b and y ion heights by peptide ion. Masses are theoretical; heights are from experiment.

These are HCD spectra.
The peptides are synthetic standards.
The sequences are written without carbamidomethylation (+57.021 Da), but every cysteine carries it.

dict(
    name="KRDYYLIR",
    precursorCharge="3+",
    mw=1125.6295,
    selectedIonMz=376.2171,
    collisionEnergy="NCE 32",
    masses=[175.119,200.619,282.150,288.203,400.230,401.287,499.775,563.294,564.350,726.357,727.414],
    heights=[54,5,5,66,17,100,10,10,22,7,8],
    ion=["y1","b3++","b4++","y2","b3","y3","y7++","b4","y4","b5","y5"]
)

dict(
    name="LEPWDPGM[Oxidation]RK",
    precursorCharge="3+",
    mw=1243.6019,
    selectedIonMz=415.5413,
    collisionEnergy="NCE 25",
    masses=[243.134,302.665,360.179,453.219,501.745,566.266,604.324,719.350,905.430],
    heights=[27,45,2,7,100,2,39,10,3],
    ion=["b2","y5++","y6++","y7++","y8++","y9++","y5","y6","y7"]
)

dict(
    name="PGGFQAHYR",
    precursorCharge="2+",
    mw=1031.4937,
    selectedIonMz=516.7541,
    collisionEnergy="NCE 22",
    masses=[155.081,175.119,212.103,338.182,359.171,411.206,439.717,468.228,475.241,487.230,546.278,558.267,674.337,695.326,821.405,858.389,878.427,935.448],
    heights=[24,30,18,46,32,5,65,100,43,36,69,27,66,28,16,30,41,89],
    ion=["b2","y1","b3","y2","b4","y6++","y7++","y8++","y3","b5","y4","b6","y5","b7","y6","b8","y7","y8"]
)

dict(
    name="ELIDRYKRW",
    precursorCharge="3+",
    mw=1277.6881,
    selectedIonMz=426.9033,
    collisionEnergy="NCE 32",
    masses=[205.097,361.198,404.732,462.246,489.293,518.788,537.806,575.330,652.357],
    heights=[4,4,29,72,3,100,7,16,5],
    ion=["y1","y2","y5++","y6++","y3","y7++","b8++","y8++","y4"]
)

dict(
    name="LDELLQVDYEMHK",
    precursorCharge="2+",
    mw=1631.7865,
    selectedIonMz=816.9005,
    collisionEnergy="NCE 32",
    masses=[147.113,229.118,284.172,358.161,415.212,471.245,544.255,581.782,584.329,638.324,707.318,712.388,760.359,811.456,822.345,921.413,1049.472,1162.556,1275.640],
    heights=[5,47,23,100,16,43,9,2,8,2,22,2,2,1,38,49,45,48,8],
    ion=["y1","b2","y2","b3","y3","b4","y4","y9++","b5","y10++","y5","b6","y12++","b7","y6","y7","y8","y9","y10"]
)

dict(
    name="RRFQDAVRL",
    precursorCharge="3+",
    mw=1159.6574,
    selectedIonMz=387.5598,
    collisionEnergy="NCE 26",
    masses=[132.102,157.108,229.658,230.643,288.203,294.672,352.185,387.271,437.238,458.309,460.278,502.785,573.336,701.394,848.462],
    heights=[7,9,2,4,15,5,100,41,38,81,22,7,41,8,6],
    ion=["y1","b2++","y4++","b3++","y2","b4++","b5++","y3","b7++","y4","b3","y8++","y5","y6","y7"]
)

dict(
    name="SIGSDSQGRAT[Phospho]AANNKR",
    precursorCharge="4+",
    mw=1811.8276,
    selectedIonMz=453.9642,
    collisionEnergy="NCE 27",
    masses=[175.119,201.123,301.672,337.191,451.884,490.227,531.300,538.244,569.777,602.337,633.807,673.374,677.323,734.836],
    heights=[22,67,8,18,15,19,27,83,62,25,32,21,100,65],
    ion=["y1","b2","y5++","y6++","y12+++","y13+++","y4","y15+++","y10++","y5","y11++","y6","y12++","y13++"]
)

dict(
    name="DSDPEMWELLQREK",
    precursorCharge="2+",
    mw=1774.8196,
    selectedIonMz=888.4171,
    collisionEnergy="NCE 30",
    masses=[147.113,203.066,276.155,318.093,415.146,432.257,544.189,551.306,560.315,616.826,673.399,675.229,681.348,729.874,786.483,830.904,861.308,915.526,990.351,1101.605,1103.435,1232.646,1361.688,1458.741],
    heights=[7,2,2,4,5,9,12,2,12,8,14,8,3,100,16,10,6,21,4,26,1,11,3,3],
    ion=["y1","b2","y2","b3","b4","y3","b5","y8++","y4","y9++","y5","b6","y10++","y11++","y6","y13++","b7","y7","b8","y8","b9","y9","y10","y11"]
)